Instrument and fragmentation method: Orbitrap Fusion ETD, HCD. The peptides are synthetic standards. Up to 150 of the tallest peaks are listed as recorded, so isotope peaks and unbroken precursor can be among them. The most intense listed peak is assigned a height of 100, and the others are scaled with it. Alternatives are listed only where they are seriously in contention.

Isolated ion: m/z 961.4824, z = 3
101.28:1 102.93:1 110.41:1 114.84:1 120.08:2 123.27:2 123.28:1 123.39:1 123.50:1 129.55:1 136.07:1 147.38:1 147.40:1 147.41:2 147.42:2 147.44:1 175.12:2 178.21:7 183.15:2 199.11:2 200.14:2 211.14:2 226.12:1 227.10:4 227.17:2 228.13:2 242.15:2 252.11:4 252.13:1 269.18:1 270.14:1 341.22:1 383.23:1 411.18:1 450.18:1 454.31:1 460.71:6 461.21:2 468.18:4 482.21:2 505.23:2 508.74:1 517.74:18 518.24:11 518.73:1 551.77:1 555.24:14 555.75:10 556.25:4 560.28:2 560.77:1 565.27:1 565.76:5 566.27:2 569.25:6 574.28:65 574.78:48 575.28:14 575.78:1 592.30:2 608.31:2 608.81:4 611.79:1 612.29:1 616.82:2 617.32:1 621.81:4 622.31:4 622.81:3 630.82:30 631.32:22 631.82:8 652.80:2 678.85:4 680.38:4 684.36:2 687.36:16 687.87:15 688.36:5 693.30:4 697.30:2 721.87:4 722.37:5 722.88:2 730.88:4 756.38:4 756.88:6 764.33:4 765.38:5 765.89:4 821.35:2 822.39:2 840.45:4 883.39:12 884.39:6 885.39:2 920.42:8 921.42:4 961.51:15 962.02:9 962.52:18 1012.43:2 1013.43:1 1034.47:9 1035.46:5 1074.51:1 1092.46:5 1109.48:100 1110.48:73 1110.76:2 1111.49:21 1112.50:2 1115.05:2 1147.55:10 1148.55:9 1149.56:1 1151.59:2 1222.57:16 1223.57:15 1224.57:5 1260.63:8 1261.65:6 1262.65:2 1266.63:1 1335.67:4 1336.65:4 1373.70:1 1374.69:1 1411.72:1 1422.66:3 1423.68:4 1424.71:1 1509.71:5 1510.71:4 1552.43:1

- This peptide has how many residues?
  The peptide is 25 residues long.

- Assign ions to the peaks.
  F immonium (120.08); y1 (175.12); IP-CO internal (183.15); EP-CO internal (199.11); NL-CO internal (200.14); IP internal (211.14); PQ internal (226.12); EP internal (227.10); LL internal (227.17); NL internal (228.13); b2 (252.11); NLL internal (341.22); b8++ (411.18); b4-H2O (450.18); NLLL internal (454.31); b9++ (460.71); b9++ isotope (461.21); b4 (468.18); y3 (482.21); b10-H2O++ (508.74); b10++ (517.74); b10++ isotope (518.24); b10++ 2nd isotope (518.73); y8++ (555.24); y8++ isotope (555.75); y8++ 2nd isotope (556.25); b11-H2O++ (565.27); b11-NH3++ (565.76); b11-NH3++ isotope (566.27); y4 (569.25); b11++ (574.28); b11++ isotope (574.78); b11++ 2nd isotope (575.28); b11++ 3rd isotope (575.78); y9++ (611.79); y9++ isotope (612.29); b12-H2O++ (621.81); b12-NH3++ (622.31); b12-NH3++ isotope (622.81); b12++ (630.82); b12++ isotope (631.32); b12++ 2nd isotope (631.82); b13-NH3++ (678.85); b13++ (687.36); b13++ isotope (687.87); b13++ 2nd isotope (688.36); b6 (693.30); y5 (697.30); b14-H2O++ (721.87); b14-NH3++ (722.37); b14-NH3++ isotope (722.88); b14++ (730.88); b7 (764.33); b15-H2O++ (765.38); b15-H2O++ isotope (765.89); b8 (821.35); y6 (883.39); y6 isotope (884.39); y6 2nd isotope (885.39); b9 (920.42); b9 isotope (921.42); y7 (1012.43); y7 isotope (1013.43); b10 (1034.47); b10 isotope (1035.46); y8-NH3 (1092.46); y8 (1109.48); y8 isotope (1110.48); y8 2nd isotope (1111.49); y8 3rd isotope (1112.50); b11 (1147.55); b11 isotope (1148.55); b11 2nd isotope (1149.56); y9 (1222.57); y9 isotope (1223.57); y9 2nd isotope (1224.57); b12 (1260.63); b12 isotope (1261.65); b12 2nd isotope (1262.65); y10 (1335.67); y10 isotope (1336.65); b13 (1373.70); b13 isotope (1374.69); y11 (1422.66); y11 isotope (1423.68); y12 (1509.71); y12 isotope (1510.71)

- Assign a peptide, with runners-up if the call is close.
  NHSEPQAGVNLLLSSLIPEWQSC[Carbamidomethyl]FR
Estimated probability: 99%

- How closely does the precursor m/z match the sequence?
  Calculated m/z: 961.4800; error: +2.5 ppm.